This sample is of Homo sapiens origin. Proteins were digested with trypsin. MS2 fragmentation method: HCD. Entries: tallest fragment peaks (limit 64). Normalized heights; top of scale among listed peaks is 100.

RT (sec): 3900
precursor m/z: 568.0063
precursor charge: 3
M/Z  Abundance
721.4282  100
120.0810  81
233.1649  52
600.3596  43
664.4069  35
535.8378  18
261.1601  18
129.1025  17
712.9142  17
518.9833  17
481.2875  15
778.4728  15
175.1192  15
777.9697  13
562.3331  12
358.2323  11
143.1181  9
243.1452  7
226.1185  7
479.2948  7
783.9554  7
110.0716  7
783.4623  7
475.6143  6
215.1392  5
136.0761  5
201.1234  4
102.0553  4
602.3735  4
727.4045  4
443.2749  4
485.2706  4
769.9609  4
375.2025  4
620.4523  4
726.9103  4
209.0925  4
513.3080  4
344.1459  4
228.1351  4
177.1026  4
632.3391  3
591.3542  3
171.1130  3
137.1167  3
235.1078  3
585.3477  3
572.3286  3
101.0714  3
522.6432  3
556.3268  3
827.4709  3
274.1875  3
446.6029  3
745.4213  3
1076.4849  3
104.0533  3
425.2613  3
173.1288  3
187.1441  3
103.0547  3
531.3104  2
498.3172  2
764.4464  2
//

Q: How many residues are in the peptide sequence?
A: 14 residues in total.

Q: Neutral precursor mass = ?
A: 1700.997 Da, from (m/z − 1.00728) × 3.

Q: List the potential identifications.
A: FLNKEILELSALRR
Probability: 0.99

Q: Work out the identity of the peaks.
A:
  175.1192 y1
  602.3735 y5
  358.2323 y6^2
  479.2948 y8^2
  535.8378 y9^2
  600.3596 y10^2
  664.4069 y11^2
  443.2749 y11^3
  721.4282 y12^2
  481.2875 y12^3
  777.9697 y13^2
  518.9833 y13^3
  261.1601 b2
  375.2025 b3
  632.3391 b5
  745.4213 b6
  764.4464 b13^2
  498.3172 y4-NH3
  585.3477 y5-NH3
  827.4709 y7-NH3
  591.3542 y10-H2O^2
  712.9142 y12-NH3^2
  485.2706 b8-H2O^2
  233.1649 a2
  562.3331 precursor-NH3^3
  173.1288 int. LS-CO
  201.1234 int. LS
  228.1351 int. LN
  243.1452 int. NK
  102.0553 imm. E
  120.0810 imm. F
  778.4728 y13^2+i